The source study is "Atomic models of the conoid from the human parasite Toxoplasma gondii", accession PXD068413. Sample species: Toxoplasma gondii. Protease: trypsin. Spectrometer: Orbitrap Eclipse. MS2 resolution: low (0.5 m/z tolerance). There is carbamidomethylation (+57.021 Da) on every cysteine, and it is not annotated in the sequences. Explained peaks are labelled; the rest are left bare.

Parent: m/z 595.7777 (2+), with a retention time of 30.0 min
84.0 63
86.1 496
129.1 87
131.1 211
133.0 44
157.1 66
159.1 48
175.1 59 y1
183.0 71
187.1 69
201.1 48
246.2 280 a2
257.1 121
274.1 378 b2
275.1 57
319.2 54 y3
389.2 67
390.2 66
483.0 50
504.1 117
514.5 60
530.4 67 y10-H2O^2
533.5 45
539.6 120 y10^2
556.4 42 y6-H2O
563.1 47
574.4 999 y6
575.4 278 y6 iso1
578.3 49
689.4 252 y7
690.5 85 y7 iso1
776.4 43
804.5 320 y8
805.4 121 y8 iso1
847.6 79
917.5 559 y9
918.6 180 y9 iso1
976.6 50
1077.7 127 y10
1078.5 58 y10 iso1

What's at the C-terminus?
R (arginine).

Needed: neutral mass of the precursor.
1189.541 Da, found by subtracting 1.00728 from the m/z and multiplying the difference by 2.

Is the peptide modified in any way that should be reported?
No modifications to list.

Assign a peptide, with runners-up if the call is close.
1. ICLDDPSASGR - 0.99

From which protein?
Apicomplexan specific, related protein (TGME49_223790, S8G5H2), residues 611 to 621.

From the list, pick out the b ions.
b2.